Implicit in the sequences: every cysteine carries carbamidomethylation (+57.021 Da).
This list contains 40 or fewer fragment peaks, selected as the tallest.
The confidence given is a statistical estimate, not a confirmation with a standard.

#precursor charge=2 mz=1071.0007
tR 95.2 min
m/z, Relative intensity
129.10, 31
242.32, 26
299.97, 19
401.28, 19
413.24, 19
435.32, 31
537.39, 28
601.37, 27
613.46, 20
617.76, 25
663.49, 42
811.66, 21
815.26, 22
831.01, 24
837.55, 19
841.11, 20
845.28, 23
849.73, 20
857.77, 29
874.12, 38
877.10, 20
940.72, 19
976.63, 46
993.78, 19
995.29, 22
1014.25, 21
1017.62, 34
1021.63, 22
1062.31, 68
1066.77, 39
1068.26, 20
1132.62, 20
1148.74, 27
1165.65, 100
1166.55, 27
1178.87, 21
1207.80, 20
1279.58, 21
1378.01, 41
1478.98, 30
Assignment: TPMGFETLVGDMGSTLSGGQR
Confidence: 90%
Formula: C89H145N25O32S2
Calculated monoisotopic mass: 2139.9929 Da
Intensity explained: 41%
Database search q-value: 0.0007
Order not shown by the fragments: T1-E6, L8-V9, G10-D11, G13-T15, L16-R21
Matched peaks: y6 = 617.76; y10 = 993.78; y12 = 1165.65; y14 = 1378.01; y15 = 1478.98; b6 = 663.49; b9 = 976.63; b11 = 1148.74; b12 = 1279.58; a8 = 849.73; precursor-H2O(2+) = 1062.31; y12 isotope = 1166.55

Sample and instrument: The sample analysed here came from Methylorubrum extorquens PA1. Sample details: strain: PA1; material: bacterial cells. Proteins were subjected to digestion with trypsin. Measured on Orbitrap Fusion (HCD). Fragment masses are of low resolution, good to about 0.5 m/z.